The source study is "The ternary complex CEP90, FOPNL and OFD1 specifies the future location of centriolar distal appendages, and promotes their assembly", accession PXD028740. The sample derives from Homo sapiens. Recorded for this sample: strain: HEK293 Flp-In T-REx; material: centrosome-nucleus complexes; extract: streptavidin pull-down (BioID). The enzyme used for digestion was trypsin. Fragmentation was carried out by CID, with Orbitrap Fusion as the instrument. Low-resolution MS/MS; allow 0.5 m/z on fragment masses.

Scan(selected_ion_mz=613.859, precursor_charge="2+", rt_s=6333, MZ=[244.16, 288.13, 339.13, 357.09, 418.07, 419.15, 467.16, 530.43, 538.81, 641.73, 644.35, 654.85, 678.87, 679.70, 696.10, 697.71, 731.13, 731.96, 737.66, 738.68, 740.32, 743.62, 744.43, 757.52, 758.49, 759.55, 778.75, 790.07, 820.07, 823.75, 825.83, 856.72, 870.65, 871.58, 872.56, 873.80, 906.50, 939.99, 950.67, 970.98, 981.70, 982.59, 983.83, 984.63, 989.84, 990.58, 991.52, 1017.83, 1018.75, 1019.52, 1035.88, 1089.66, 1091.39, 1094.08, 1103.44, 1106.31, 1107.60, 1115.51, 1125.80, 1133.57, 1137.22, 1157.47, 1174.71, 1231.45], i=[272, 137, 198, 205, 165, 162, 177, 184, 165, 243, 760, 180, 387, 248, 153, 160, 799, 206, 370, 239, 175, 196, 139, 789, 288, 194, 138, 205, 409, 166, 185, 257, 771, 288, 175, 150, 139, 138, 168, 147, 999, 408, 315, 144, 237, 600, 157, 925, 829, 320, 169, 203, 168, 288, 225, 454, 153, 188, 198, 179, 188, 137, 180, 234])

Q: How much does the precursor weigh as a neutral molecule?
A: By the relation M = (m/z − 1.00728) × 2, M is 1225.703 Da.

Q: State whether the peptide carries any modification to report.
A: None to report.

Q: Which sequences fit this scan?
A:
- ENLLINELIR [99%]

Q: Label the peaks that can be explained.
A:
- b_2, 244.16
- y_2, 288.13
- b_3-H2O, 339.13
- b_3, 357.09
- y_4, 530.43
- y_5, 644.35
- y_6, 757.52
- y_6 iso1, 758.49
- y_7, 870.65
- y_7 iso1, 871.58

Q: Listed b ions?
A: b2 and b3.

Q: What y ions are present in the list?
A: y2, y4, y5, y6 and y7.

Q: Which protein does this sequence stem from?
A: Centrosomal protein 20 (CEP20, Q96NB1), residues 49 to 58.